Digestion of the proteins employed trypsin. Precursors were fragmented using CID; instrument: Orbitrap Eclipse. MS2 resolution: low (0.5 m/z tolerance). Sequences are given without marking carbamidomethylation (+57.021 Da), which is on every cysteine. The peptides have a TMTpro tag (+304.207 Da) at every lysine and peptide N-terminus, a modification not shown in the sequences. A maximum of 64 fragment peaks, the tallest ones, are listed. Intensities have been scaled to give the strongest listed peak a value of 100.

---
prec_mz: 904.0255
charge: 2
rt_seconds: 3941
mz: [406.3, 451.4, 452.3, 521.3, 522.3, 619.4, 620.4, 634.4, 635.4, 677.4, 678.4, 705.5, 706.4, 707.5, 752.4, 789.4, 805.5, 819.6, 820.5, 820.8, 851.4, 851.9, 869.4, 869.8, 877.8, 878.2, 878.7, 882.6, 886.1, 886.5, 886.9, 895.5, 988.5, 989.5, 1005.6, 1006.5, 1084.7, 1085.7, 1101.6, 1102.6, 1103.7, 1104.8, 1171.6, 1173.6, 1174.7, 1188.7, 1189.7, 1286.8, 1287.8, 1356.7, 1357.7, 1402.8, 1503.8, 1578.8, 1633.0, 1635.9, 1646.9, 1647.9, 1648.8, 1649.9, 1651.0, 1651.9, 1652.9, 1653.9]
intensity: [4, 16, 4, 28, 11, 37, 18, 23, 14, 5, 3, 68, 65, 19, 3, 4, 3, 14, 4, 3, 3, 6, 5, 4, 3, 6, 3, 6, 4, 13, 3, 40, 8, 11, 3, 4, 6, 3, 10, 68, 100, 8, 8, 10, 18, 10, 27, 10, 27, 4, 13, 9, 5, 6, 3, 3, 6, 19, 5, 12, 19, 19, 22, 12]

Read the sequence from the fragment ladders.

Taking the precursor at m/z 904.0255 with its charge of 2+, we get a neutral mass of 1806.036 Da.

Here is the y series, read from the C-terminus and starting from water plus a proton (19.018):
y1 451.4: +432.4 = K(+304.21)
y3 619.4: +168.0 = a gap, perhaps A + P
y5 819.6: +200.2 = a gap, perhaps A + E, or L/I + S, or T + V
y(n) 1005.6: +186.0 = a gap, perhaps W, or A + D, or E + G, or S + V
y(n) 1102.6: +97.0 = P
y(n) 1173.6: +71.0 = A
y(n) 1286.8: +113.2 = L/I
From the final y ion to the whole peptide (MH+): 520.2 = a gap, perhaps D + T, or E + S, after taking off the terminal +304.21

b series, N-terminal end first, starting from the mass of a proton (1.007):
b1 406.3: +405.3 = T with the terminal +304.21
b2 521.3: +115.0 = D
b3 634.4: +113.1 = L/I
b4 705.5: +71.1 = A
b(n) 988.5: +283.0 = a gap, perhaps P + W
b(n) 1101.6: +113.1 = L/I
b(n) 1188.7: +87.1 = S
b(n) 1356.7: +168.0 = a gap, perhaps A + P
Taking water and the last b ion from MH+ leaves 432.3 = K(+304.21)

Putting the steps together: TDLAP<gap 186.0>LS<gap 168.0>K. This is not a full sequence. Leu and Ile weigh the same, so both are written L.

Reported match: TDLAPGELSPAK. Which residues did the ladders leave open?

GE weighs 186.064, for the gap of 186.0.
PA weighs 168.090, for the gap of 168.0.
Total: 1806.038 Da calculated, 1806.036 Da from the precursor.

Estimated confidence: near certain
Annotated peaks:
- 705.5: b4
- 1102.6: y8
- 619.4: y3
- 521.3: b2
- 634.4: b3
- 620.4: y3 M+1
- 451.4: y1
- 819.6: y5
- 1173.6: y9
- 1286.8: y10
- 1188.7: b9
- 1101.6: b8
- 988.5: b7
- 1171.6: b9-NH3
- 1084.7: y8-H2O
- 677.4: a4
- 452.3: y1 M+1
- 820.5: y5 M+1
- 406.3: b1
- 1356.7: b11
- 1005.6: y7